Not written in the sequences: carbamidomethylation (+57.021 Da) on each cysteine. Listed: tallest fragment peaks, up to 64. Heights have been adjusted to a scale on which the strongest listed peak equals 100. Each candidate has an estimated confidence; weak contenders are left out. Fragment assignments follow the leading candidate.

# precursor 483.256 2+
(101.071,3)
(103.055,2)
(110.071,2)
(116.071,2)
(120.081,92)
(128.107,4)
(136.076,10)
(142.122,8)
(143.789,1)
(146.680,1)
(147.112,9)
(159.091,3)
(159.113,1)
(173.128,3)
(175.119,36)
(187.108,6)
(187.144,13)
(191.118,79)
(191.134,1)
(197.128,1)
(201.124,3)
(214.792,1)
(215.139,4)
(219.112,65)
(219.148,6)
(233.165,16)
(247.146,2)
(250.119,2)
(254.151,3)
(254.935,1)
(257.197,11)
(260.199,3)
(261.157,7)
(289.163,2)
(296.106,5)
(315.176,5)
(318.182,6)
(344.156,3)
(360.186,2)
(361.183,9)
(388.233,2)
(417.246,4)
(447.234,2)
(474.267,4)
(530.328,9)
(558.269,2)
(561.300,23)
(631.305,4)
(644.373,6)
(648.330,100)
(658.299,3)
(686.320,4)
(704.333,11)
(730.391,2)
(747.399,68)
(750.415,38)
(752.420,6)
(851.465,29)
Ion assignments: 175.12 -> y1 +R, 361.18 -> y3 +AD, 474.27 -> y4 +L, 561.30 -> y5 +S, 648.33 -> y6 +S, 747.40 -> y7 +V, 219.11 -> b2 +AF, 318.18 -> b3 +V, 344.16 -> y3-17, 631.31 -> y6-17, 191.12 -> a2, 159.11 -> internal VS-28, 173.13 -> internal SL-28, 187.11 -> internal VS, 201.12 -> internal SL, 219.15 -> internal FV-28, 247.15 -> internal FV, 120.08 -> immonium F
Ranking: {"AFVSSLADR": "99%"}
Formula: C42H68N12O14 | Explained intensity: 68% | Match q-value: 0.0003

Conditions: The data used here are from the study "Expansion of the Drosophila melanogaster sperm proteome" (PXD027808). Sampled organism(s): Drosophila melanogaster. The enzyme used for digestion was trypsin. Instrument = Q Exactive.